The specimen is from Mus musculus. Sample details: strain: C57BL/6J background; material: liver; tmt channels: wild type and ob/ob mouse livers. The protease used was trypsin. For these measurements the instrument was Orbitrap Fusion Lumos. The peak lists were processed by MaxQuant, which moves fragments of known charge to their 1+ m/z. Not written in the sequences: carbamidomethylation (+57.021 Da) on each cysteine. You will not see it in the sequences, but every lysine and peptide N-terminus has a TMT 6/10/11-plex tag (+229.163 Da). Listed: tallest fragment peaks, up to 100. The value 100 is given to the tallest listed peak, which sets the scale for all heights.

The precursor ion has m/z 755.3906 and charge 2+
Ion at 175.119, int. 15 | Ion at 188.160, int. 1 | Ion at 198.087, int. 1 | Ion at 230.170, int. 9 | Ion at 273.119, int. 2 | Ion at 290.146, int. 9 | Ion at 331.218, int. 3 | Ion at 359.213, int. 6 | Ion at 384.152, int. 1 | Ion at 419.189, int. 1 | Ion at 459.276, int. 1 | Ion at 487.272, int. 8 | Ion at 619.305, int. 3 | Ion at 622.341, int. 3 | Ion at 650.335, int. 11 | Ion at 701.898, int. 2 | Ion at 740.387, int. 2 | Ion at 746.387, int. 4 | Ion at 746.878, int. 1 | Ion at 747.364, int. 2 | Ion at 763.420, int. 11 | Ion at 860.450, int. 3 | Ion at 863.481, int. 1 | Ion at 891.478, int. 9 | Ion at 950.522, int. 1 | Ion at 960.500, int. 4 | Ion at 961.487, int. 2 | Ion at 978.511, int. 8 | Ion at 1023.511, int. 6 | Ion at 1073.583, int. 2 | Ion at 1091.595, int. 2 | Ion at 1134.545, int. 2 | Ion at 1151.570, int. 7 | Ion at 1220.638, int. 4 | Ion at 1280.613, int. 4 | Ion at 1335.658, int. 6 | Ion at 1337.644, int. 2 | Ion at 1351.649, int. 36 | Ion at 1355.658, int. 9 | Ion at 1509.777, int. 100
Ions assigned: y1 +R 175.119; y2 +D 290.146; y3 +E 419.189; y5 +SI 619.305; y6 +Q 747.364; y7 +L 860.450; y8 +Y 1023.511; y9 +Q 1151.570; b1 +Q(+0.98) 359.213; b2 +Q 487.272; b3 +Y 650.335; b4 +L 763.420; b5 +Q 891.478; b6 +S 978.511; b7 +I 1091.595; b8 +E 1220.638; b9 +D 1335.658; y2-NH3 273.119; y9-NH3 1134.545; b6-H2O 960.500; b6-NH3 961.487; b7-H2O 1073.583; a1 331.218; a2 459.276; a3 622.341; a5 863.481; a6 950.522; parent-H2O²⁺ 746.387; parent-NH3²⁺ 746.878; parent 1509.777; cleaved tag 230.170
Sequence: Q(+0.98)QYLQSIEDR - 99%
Mods: deamidation on Q1 | Elemental formula: C62[13C]4H105N16[15N]O23 | Precursor mass error: -0.5 ppm | Protein match: Succinate dehydrogenase [ubiquinone] iron-sulfur subunit, mitochondrial (Sdhb, Q9CQA3) | Position in protein: 170-179 | Taxon: Mus musculus